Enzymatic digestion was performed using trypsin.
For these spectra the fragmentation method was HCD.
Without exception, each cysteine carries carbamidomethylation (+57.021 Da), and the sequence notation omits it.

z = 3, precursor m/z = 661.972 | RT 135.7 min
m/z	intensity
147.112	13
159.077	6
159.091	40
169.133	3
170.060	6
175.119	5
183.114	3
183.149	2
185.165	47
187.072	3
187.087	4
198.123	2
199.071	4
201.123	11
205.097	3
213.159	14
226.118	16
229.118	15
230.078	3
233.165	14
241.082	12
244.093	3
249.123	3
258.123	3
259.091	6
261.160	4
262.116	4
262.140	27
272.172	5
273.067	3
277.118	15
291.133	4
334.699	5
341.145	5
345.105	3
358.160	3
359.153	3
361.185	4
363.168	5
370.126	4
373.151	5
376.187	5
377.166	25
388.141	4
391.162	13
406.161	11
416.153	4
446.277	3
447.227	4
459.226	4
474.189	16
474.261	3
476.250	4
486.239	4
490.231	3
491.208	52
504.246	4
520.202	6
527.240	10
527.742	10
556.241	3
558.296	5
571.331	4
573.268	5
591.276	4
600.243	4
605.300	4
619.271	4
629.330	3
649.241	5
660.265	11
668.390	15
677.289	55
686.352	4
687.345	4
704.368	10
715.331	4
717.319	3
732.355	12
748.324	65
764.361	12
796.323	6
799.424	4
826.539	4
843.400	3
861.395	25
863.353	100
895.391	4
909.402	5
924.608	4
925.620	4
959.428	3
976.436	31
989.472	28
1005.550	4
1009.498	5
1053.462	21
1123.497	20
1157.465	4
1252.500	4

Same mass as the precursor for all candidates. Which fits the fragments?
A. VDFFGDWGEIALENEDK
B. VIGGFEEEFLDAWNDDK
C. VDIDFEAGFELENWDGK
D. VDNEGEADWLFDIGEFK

Option B.

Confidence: 99%
Annotated peaks: 147.112 = y_1, 159.077 = int(DA-CO), 159.091 = Imm-W, 185.165 = a_2, 187.072 = int(DA), 201.123 = int(LD-CO), 205.097 = int(GF), 213.159 = b_2, 229.118 = int(LD), 230.078 = int(ND), 233.165 = int(FL-CO), 241.082 = int(EE-H2O), 249.123 = int(FE-CO), 258.123 = int(AW), 259.091 = int(EE), 261.160 = int(FL), 262.116 = int(GGF), 262.140 = y_2, 277.118 = int(FE), 345.105 = int(NDD), 359.153 = y_3-H2O, 373.151 = int(DAW), 376.187 = int(FLD), 377.166 = y_3, 391.162 = int(GGFE), 406.161 = int(FEE), 416.153 = int(WND), 491.208 = y_4, 660.265 = y_5-NH3, 677.289 = y_5, 732.355 = b_7, 748.324 = y_6, 861.395 = b_8, 863.353 = y_7, 976.436 = y_8, 1123.497 = y_9